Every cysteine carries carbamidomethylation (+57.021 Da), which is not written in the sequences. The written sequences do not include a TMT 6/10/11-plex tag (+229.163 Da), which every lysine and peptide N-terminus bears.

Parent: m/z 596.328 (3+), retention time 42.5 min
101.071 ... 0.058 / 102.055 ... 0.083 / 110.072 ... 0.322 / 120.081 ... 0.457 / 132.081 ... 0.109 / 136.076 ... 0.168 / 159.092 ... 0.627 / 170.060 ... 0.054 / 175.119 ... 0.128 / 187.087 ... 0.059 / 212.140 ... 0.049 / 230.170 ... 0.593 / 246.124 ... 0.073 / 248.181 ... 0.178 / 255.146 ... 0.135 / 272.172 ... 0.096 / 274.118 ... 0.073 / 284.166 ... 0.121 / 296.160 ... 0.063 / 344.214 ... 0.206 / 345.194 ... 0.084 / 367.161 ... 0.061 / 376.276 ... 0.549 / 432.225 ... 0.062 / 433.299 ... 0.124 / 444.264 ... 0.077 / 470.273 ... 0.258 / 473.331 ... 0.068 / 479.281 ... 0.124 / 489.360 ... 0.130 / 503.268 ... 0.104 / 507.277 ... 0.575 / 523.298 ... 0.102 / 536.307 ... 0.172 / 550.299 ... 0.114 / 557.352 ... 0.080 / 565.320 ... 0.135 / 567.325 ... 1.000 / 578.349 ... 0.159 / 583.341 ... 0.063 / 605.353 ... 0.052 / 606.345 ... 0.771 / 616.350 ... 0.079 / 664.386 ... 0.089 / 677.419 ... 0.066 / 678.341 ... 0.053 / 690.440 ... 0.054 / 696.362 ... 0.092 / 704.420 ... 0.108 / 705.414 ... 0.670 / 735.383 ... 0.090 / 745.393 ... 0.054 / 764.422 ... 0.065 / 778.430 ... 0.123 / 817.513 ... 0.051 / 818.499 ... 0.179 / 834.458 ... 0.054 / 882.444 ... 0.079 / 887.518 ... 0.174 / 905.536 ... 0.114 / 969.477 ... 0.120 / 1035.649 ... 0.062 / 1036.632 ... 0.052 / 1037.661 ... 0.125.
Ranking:
- NYVVLSWEPPTPR (high, 99%)
Calculated monoisotopic mass: 1785.9617 Da
Share of listed intensity explained: 62%
Cleavages seen: 11 of 12
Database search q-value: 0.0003
Protein: Myomesin-2 (MYOM2, P54296)
Location: 525-537
Taxon: Homo sapiens
Neutral mass: 1785.962 Da
Explained peaks:
101.071 ... 0.058 <unassigned> / 102.055 ... 0.083 <imm. E> / 110.072 ... 0.322 <unassigned> / 120.081 ... 0.457 <unassigned> / 132.081 ... 0.109 <unassigned> / 136.076 ... 0.168 <imm. Y> / 159.092 ... 0.627 <imm. W> / 170.060 ... 0.054 <unassigned> / 175.119 ... 0.128 <y1> / 187.087 ... 0.059 <unassigned> / 212.140 ... 0.049 <unassigned> / 230.170 ... 0.593 <cleaved tag> / 246.124 ... 0.073 <internal SW-28> / 248.181 ... 0.178 <unassigned> / 255.146 ... 0.135 <y2-17> / 272.172 ... 0.096 <y2> / 274.118 ... 0.073 <internal SW> / 284.166 ... 0.121 <y5(2+)> / 296.160 ... 0.063 <internal PPT> / 344.214 ... 0.206 <b1> / 345.194 ... 0.084 <unassigned> / 367.161 ... 0.061 <unassigned> / 376.276 ... 0.549 <unassigned> / 432.225 ... 0.062 <unassigned> / 433.299 ... 0.124 <unassigned> / 444.264 ... 0.077 <unassigned> / 470.273 ... 0.258 <y4> / 473.331 ... 0.068 <unassigned> / 479.281 ... 0.124 <a2> / 489.360 ... 0.130 <unassigned> / 503.268 ... 0.104 <unassigned> / 507.277 ... 0.575 <b2> / 523.298 ... 0.102 <unassigned> / 536.307 ... 0.172 <unassigned> / 550.299 ... 0.114 <y5-17> / 557.352 ... 0.080 <unassigned> / 565.320 ... 0.135 <unassigned> / 567.325 ... 1.000 <y5> / 578.349 ... 0.159 <a3> / 583.341 ... 0.063 <unassigned> / 605.353 ... 0.052 <unassigned> / 606.345 ... 0.771 <b3> / 616.350 ... 0.079 <unassigned> / 664.386 ... 0.089 <unassigned> / 677.419 ... 0.066 <a4> / 678.341 ... 0.053 <unassigned> / 690.440 ... 0.054 <unassigned> / 696.362 ... 0.092 <y6> / 704.420 ... 0.108 <unassigned> / 705.414 ... 0.670 <b4> / 735.383 ... 0.090 <unassigned> / 745.393 ... 0.054 <unassigned> / 764.422 ... 0.065 <unassigned> / 778.430 ... 0.123 <unassigned> / 817.513 ... 0.051 <unassigned> / 818.499 ... 0.179 <b5> / 834.458 ... 0.054 <unassigned> / 882.444 ... 0.079 <y7> / 887.518 ... 0.174 <b6-18> / 905.536 ... 0.114 <b6> / 969.477 ... 0.120 <y8> / 1035.649 ... 0.062 <unassigned> / 1036.632 ... 0.052 <unassigned> / 1037.661 ... 0.125 <unassigned>.

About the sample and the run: The biological material was derived from Homo sapiens. Sample conditions: run type: fraction series; material: synovial tissue; mixed groups: rheumatoid arthritis pools and osteoarthritis pools; extract: high pH reversed-phase peptide fraction. The protease used was trypsin. Fragmentation was carried out by HCD, with Q Exactive as the instrument.